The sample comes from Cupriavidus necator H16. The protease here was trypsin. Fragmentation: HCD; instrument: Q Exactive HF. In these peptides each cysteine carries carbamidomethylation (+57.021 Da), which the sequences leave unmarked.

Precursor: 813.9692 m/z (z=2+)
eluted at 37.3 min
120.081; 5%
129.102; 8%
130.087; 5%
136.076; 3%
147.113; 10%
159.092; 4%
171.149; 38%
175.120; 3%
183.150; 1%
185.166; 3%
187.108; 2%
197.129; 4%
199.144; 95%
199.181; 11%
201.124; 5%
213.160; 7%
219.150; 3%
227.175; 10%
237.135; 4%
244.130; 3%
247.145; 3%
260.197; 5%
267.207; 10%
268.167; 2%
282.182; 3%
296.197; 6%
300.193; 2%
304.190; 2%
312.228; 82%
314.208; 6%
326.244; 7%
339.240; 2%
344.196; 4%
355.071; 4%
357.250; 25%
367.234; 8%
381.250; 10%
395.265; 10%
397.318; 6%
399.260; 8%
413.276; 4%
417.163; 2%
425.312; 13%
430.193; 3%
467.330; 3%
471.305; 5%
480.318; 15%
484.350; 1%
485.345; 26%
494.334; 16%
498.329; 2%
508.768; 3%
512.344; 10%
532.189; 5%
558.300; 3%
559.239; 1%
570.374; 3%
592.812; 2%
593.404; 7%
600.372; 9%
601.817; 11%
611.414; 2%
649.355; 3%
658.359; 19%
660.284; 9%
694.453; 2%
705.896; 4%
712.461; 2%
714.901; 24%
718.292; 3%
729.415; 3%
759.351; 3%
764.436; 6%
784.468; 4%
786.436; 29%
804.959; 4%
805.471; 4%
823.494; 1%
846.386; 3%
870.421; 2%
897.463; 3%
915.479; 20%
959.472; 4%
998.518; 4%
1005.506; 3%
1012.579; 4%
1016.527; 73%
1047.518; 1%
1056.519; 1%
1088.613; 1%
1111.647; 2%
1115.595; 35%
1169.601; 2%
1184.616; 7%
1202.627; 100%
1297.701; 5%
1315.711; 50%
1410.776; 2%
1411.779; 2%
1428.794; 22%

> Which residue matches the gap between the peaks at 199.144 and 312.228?
The observed gap, 113.084, agrees with the residue mass of leucine or isoleucine (L/I), 113.084.

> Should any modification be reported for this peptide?
Nope.

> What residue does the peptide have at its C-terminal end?
Lysine, symbol K.

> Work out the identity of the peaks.
147.11 = y1, 260.20 = y2, 357.25 = y3, 485.35 = y4, 600.37 = y5, 729.42 = y6, 786.44 = y7, 915.48 = y8, 1016.53 = y9, 508.77 = y9++, 1115.60 = y10, 558.30 = y10++, 1202.63 = y11, 601.82 = y11++, 1315.71 = y12, 658.36 = y12++, 1428.79 = y13, 714.90 = y13++, 764.44 = y14++, 199.14 = b2, 312.23 = b3, 425.31 = b4, 512.34 = b5, 611.41 = b6, 712.46 = b7, 129.10 = y1-H2O, 130.09 = y1-NH3, 339.24 = y3-H2O, 897.46 = y8-H2O, 998.52 = y9-H2O, 1184.62 = y11-H2O, 592.81 = y11-H2O++, 1297.70 = y12-H2O, 649.36 = y12-H2O++, 1410.78 = y13-H2O, 1411.78 = y13-NH3, 705.90 = y13-H2O++, 494.33 = b5-H2O, 593.40 = b6-H2O, 694.45 = b7-H2O, 823.49 = b8-H2O, 171.15 = a2, 397.32 = a4, 484.35 = a5, 804.96 = parent-H2O++, 185.17 = int. VI-CO, 187.11 = int. SV, 199.18 = int. IL-CO, 201.12 = int. LS, 213.16 = int. VI, 227.18 = int. IL, 244.13 = int. DK, 282.18 = int. LSV-H2O, 296.20 = int. ILS-H2O, 300.19 = int. LSV, 314.21 = int. ILS, 326.24 = int. VIL, 413.28 = int. VILS, 417.16 = int. TEGE, 430.19 = int. GEDK

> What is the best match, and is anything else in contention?
* VVILSVTEGEDKPLK | 0.99

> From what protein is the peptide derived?
Hydrogenase maturation factor HypB (hypB3, Q7WXP0), residues 247 to 261; it is shared, with other genes numbering 1.